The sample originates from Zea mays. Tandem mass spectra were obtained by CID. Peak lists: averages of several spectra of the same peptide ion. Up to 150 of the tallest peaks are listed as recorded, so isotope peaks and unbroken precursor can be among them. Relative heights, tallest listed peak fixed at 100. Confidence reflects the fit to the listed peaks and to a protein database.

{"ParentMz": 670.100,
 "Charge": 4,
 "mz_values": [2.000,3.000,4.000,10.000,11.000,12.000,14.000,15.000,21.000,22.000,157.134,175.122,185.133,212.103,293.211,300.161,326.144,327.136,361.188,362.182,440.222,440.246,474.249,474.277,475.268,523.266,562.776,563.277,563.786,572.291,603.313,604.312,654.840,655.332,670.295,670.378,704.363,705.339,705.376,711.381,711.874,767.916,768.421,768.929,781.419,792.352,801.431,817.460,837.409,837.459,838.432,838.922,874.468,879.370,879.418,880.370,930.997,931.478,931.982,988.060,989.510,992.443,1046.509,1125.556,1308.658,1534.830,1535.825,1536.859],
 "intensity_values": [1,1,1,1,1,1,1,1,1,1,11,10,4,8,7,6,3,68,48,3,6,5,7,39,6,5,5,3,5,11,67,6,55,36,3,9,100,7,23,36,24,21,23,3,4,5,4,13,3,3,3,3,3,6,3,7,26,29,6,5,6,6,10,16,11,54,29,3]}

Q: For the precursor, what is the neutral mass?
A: The expression (m/z − 1.00728) × 4 evaluates to 2676.371 Da.

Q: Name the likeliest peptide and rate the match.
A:
1) AIDATSLRHDLDLLPGGDLTEIGER (confidence 0.99)

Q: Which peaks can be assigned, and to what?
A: [(157.134, "a2"), (175.122, "y1"), (185.133, "b2"), (212.103, "int. PGG"), (300.161, "b3"), (327.136, "int. PGGD"), (361.188, "y3"), (440.222, "int. PGGDL"), (474.249, "b9-H2O 2+"), (474.277, "y4"), (563.786, "y11-NH3 2+"), (572.291, "y11 2+"), (603.313, "y5"), (604.312, "y5 iso1"), (654.840, "b12 2+"), (655.332, "b12 2+ iso1"), (704.363, "y6"), (705.376, "y6 iso1"), (711.381, "b13 2+"), (711.874, "b13 2+ iso1"), (767.916, "b14 2+"), (768.421, "b14 2+ iso1"), (768.929, "b14 2+ iso2"), (817.460, "y7"), (930.997, "b18 2+"), (989.510, "y9"), (1046.509, "y10"), (1125.556, "y11-H2O"), (1308.658, "b12"), (1534.830, "b14"), (1535.825, "b14 iso1")]

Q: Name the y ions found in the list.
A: y1, y3, y4, y5, y6, y7, y9, y10 and y11.

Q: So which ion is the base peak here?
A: Assignment for m/z 704.363: y6, i.e. the last 6 residues (TEIGER), charge 1+.